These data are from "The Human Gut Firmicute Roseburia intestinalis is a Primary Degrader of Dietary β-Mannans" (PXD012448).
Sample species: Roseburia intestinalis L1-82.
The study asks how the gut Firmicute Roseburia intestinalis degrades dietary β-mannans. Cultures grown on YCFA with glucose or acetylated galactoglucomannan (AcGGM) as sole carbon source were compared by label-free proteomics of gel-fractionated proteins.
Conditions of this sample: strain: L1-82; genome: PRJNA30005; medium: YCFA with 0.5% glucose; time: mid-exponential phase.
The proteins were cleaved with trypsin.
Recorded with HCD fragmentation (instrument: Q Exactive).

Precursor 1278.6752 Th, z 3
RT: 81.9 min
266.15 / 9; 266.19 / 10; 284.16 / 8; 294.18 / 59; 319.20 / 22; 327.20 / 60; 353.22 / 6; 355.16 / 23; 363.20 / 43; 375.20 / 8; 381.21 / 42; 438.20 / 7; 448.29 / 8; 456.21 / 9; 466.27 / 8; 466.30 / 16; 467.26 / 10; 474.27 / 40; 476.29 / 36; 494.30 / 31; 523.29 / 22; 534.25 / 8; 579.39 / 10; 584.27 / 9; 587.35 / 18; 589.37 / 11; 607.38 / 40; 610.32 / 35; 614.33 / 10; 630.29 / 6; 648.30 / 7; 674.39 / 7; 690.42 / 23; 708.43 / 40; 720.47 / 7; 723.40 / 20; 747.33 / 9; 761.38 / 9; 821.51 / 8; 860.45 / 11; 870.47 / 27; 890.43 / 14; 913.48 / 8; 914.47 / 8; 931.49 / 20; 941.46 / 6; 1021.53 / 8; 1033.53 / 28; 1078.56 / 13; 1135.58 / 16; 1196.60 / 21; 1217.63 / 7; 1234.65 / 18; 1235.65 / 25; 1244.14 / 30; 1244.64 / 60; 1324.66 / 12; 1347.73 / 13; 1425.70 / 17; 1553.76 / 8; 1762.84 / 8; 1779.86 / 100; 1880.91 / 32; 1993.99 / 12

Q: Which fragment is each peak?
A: y3 (319.20), y4 (466.27), y5 (523.29), y6 (610.32), y7 (723.40), y8 (870.47), y9 (1033.53), y10 (1196.60), y11 (1324.66), y12 (1425.70), y13 (1553.76), y15 (1779.86), y15++ (890.43), y16 (1880.91), y17 (1993.99), y22++ (1244.14), b3 (327.20), b4 (474.27), b5 (587.35), b6 (674.39), b8 (860.45), b9 (931.49), b10 (1078.56), b11 (1135.58), b12 (1234.65), b13 (1347.73), y15-NH3 (1762.84), b9-H2O (913.48), b9-NH3 (914.47), int. PVS-H2O (266.15), int. PVS (284.16), int. PPV (294.18), int. PEQ (355.16), int. AFGV (375.20), int. PPVS (381.21), int. TPEQ (456.21), int. PPVSI (494.30), int. PEQTQ (584.27), int. PPVSIL (607.38), int. PEQTQY (747.33), b12 isotope (1235.65), y22++ isotope (1244.64)

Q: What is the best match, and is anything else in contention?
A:
  NVIFLSADAFGVLPPVSILTPEQTQYYFLSGFTAK (almost certain, 99%)

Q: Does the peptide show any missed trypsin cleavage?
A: It has none.

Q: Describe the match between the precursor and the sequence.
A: theoretical_mz=1278.6729; error=+1.8 ppm.